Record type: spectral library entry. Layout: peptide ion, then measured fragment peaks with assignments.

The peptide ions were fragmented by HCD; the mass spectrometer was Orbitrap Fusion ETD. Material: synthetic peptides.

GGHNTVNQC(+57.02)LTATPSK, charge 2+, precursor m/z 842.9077
-----
110.071(162) immonium H
129.102(48) y1-H2O
147.113(105) y1
178.211(51)
185.092(19) PS internal
216.134(20) y2-H2O
224.114(73) a3
234.099(152) b3-H2O
234.144(150) y2
243.108(17) NQ internal
252.109(382) b3
313.088(133)
313.186(94) y3-H2O
331.197(1000) y3
338.156(55) a4
340.162(44)
348.142(24) b4-H2O
353.155(18) HNT internal
366.151(222) b4
376.190(120)
388.220(44)
403.140(19) NQC(+57.02) internal
414.234(18) y4-H2O
418.136(22)
426.172(64)
432.244(270) y4
434.162(22)
449.187(114) b5-H2O
451.193(53)
467.199(207) b5
468.220(219)
476.190(16) b9-NH3++
485.277(24) y5-H2O
503.288(104) y5
504.243(17)
520.259(16)
521.244(16)
522.245(20)
531.224(41)
538.271(44) a6
548.257(195) b6-H2O
549.244(48) b6-NH3
566.269(187) b6
574.262(21)
582.765(38) b11-H2O++
583.253(22) b11-NH3++
591.767(24) b11++
604.330(147) y6
614.258(23)
662.296(16) b7-H2O
663.288(20) b7-NH3
678.357(65)
680.316(89) b7
681.303(17)
717.413(49) y7
776.884(68) y14-H2O++
777.379(90) y14-NH3++
777.869(42) y14-NH3++ isotope
779.405(213)
785.886(223) y14++
789.367(34)
791.342(40) b8-NH3
808.372(79) b8
812.382(21)
814.389(20) y15++
816.380(23)
816.873(39)
820.900(16)
824.893(23)
825.395(201)
825.885(106)
826.365(39)
833.902(233) precursor-H2O++
834.395(401) precursor-NH3++
877.443(108) y8
967.423(22)
968.397(74) b9
988.482(20) y9-NH3
1005.497(95) y9
1064.453(24) b10-NH3
1081.482(78) b10
1085.512(15)
1101.535(20) y10-H2O
1102.522(41) y10-NH3
1119.547(296) y10
1164.514(49) b11-H2O
1182.529(58) b11
1218.605(180) y11
1235.563(49) b12-H2O
1236.533(44) b12-NH3
1240.571(16)
1253.575(102) b12
1301.630(21)
1310.583(22)
1319.654(175) y12
1320.637(54) y12 isotope
1336.599(93) b13-H2O
1354.612(180) b13
1416.674(23) y13-NH3
1433.701(147) y13
-----
ID confidence: 99%

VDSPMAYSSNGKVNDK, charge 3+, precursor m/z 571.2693
-----
104.053(60) immonium M
110.071(149)
120.081(59)
129.102(171) y1-H2O
130.086(48) y1-NH3
136.076(221) immonium Y
147.113(168) y1
147.414(48)
147.427(32)
147.440(34)
153.102(33)
156.076(32)
157.097(117) SP-CO internal
169.097(130)
178.209(66)
178.224(38)
185.092(138) SP internal
187.107(300) a2
187.144(33)
201.106(188) PM-CO internal
201.123(38)
203.085(32) MA internal
207.113(49) AY-CO internal
215.103(607) b2
225.124(32)
229.100(151) PM internal
232.140(57)
235.107(38) AY internal
251.147(32)
253.075(59)
262.139(60) y2
281.068(98)
282.109(36)
298.124(48) SPM-H2O internal
300.137(138) PMA internal
302.134(109) b3
316.133(37) SPM internal
325.185(32)
330.686(32) y6++
350.092(42)
368.103(140)
376.183(156) y3
387.170(164) SPMA internal
431.224(39) y8++
435.191(34)
453.190(36)
454.750(46)
463.180(51)
470.893(521) y13+++
474.741(171) y9++
475.250(184) y4
481.185(56)
488.228(122)
493.901(258)
499.902(185) y14+++
502.197(48)
514.280(55)
516.732(356)
527.293(164)
538.760(38)
547.762(41) y10-NH3++
553.275(41)
556.274(340) y10++
559.265(131)
560.251(215)
562.242(34)
562.775(49)
565.250(120)
565.584(199)
582.789(43) y11-H2O++
583.278(37) y11-NH3++
591.791(621) y11++
616.795(110)
632.786(35)
657.311(621) y12++
658.304(32)
660.371(52) y6
673.330(43)
685.362(38)
697.324(108) y13-NH3++
705.836(1000) y13++
706.829(39)
716.847(103)
740.349(103) y14-H2O++
749.352(674) y14++
757.385(42) y7-NH3
774.411(113) y7
797.859(193) y15-H2O++
798.347(46) y15-NH3++
806.867(274) y15++
861.446(209) y8
926.496(48)
931.444(40) y9-NH3
935.400(35)
948.475(411) y9
1032.467(44)
1111.540(326) y10
1165.542(39) y11-NH3
1182.574(243) y11
1313.610(45) y12
-----
ID confidence: 99%

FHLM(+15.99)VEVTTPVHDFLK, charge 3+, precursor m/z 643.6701
-----
102.055(66) immonium E
110.071(139) immonium H
120.081(134) immonium F
129.102(138) y1-H2O
130.086(113) y1-NH3
136.075(42)
147.076(73)
147.113(166) y1
147.407(36)
147.419(62)
166.061(45)
169.133(112) PV-CO internal
175.120(32)
178.217(86)
180.101(40)
183.113(39) VT-H2O internal
185.091(94)
197.128(46) PV internal
201.123(29) VT internal
215.138(32)
244.164(30)
251.150(34) HL internal
253.092(29) HD internal
257.139(76) a2
260.196(43) y2
261.125(81) LM(+15.99) internal
268.107(110)
285.102(38)
285.134(497) b2
308.667(38)
310.139(29)
330.177(89) y5++
355.190(32)
366.176(74)
373.189(33)
376.155(43) M(+15.99)VE internal
387.185(97) b6++
398.221(141) b3
407.264(110) y3
428.238(530) y7++
449.212(80) PVHD internal
455.229(41)
456.746(31)
478.236(107) b8-H2O++
478.757(120) y8++
479.262(121) y8++ isotope
487.245(35) b8++
489.238(28) LM(+15.99)VE internal
491.755(69)
497.254(31) HLM(+15.99)V internal
508.735(83)
511.277(37)
512.269(73)
513.251(94) HDFL internal
520.773(28) y9-NH3++
522.287(112) y4
528.763(181) b9-H2O++
533.278(222)
533.776(226)
542.283(99)
542.783(107)
545.255(143) b4
547.253(32)
553.584(78)
594.986(28)
596.281(83) PVHDF internal
606.824(28)
615.827(38)
616.334(77)
626.290(31)
631.989(37)
634.840(46) y11-NH3++
638.003(37) precursor-NH3+++
659.351(321) y5
709.367(202) b6-CH4SO
758.417(135) y6
761.872(74) b13++
773.361(399) b6
802.447(29)
808.423(33) b7-CH4SO
823.434(85)
835.911(37)
837.458(28) y7-H2O
844.448(86) a7
855.470(1000) y7
872.437(264) b7
912.477(33)
929.454(28)
932.514(65)
955.464(182) b8-H2O
956.507(305) y8
974.477(29)
1056.511(29) b9-H2O
1057.571(255) y9
1065.554(40)
1066.534(30)
1074.518(38) b9
1156.634(93) y10
1157.622(44) y10 isotope
1285.681(40) y11
-----
ID confidence: 99%

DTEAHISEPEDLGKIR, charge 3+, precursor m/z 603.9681
-----
102.055(53) immonium E
110.071(105) immonium H
120.081(75)
129.102(76)
136.075(15)
144.064(38)
147.410(23)
175.119(101) y1
186.122(37) GK internal
189.087(190) a2
199.071(110) b2-H2O
199.106(59) EP-CO internal
201.123(64) IS internal
209.103(55) AH internal
217.081(157) b2
223.155(44) HI-CO internal
227.102(118) EP internal
237.164(47) y4++
251.150(71) HI internal
267.150(51)
288.203(73) y2
293.705(257) y5++
312.155(27)
322.188(49) AHI internal
328.114(128) b3-H2O
338.143(64) EAH internal
342.129(237) PED internal
343.206(47)
346.125(84) b3
351.218(187) y6++
374.118(29)
416.296(88) y3
417.161(31) b4
424.183(15)
433.185(47) b8-H2O++
442.192(34) b8++
446.255(92)
451.229(37) EAHI internal
455.261(41) y8-H2O++
456.292(25) y4-NH3
464.266(1000) y8++
465.254(164)
467.219(41) HISE internal
473.199(27)
473.319(785) y4
481.716(15) b9-H2O++
488.932(102) y13+++
490.719(57) b9++
519.782(123) y9-H2O++
520.258(48)
525.942(64)
526.219(103) a5
528.780(25)
531.945(73) y14+++
536.207(16) b5-H2O
538.260(51)
545.287(27)
554.218(290) b5
559.623(39)
563.292(33)
565.627(136) y15+++
572.302(160) y10++
586.297(18)
586.402(333) y5
591.963(38)
597.967(281) precursor-H2O+++
612.762(20)
628.844(182) y11++
630.340(14)
639.312(52) a6
649.292(68) b6-H2O
658.369(50)
667.304(316) b6
688.371(25) y12-H2O++
697.375(360) y12++
701.429(556) y6
714.855(16)
732.894(145) y13++
736.325(78) b7-H2O
750.349(14)
754.335(129) b7
758.370(159)
788.411(56) y14-H2O++
797.415(140) y14++
812.461(44) y7-H2O
830.472(214) y7
831.903(29)
837.379(15)
855.383(34) a8
865.367(334) b8-H2O
879.379(14)
883.378(499) b8
909.507(16) y8-H2O
927.526(368) y8
1056.565(33) y9
1109.462(62)
1143.602(165) y10
1206.473(14)
1224.500(209) b11
1256.680(44) y11
-----
ID confidence: 90%